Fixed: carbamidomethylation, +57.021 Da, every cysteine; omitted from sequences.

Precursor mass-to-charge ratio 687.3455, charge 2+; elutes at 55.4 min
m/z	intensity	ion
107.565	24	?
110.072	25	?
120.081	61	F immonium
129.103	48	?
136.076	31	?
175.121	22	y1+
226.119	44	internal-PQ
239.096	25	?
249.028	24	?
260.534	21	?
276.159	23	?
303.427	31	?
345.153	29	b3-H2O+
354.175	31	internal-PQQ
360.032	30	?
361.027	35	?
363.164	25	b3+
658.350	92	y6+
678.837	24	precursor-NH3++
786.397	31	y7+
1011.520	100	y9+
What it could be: {"QSFPQQPGIESR": "probable, 90%"}
Mods: none
Elemental formula: C59H92N18O20
Theoretical neutral mass: 1372.6735 Da
Mass error: +2.1 ppm
Bond coverage: 4 of 11
Protein match: YqfQ (BATR1942_10885, A0ABM5LZ92)
Protein positions: 51-62
Organism: Bacillus atrophaeus
Neutral mass: 1372.676 Da

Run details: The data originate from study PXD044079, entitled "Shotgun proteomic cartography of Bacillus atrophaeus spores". Species: Bacillus atrophaeus ATCC 9372. Enzymatic digestion was performed using trypsin. Analysis was carried out on Q Exactive HF.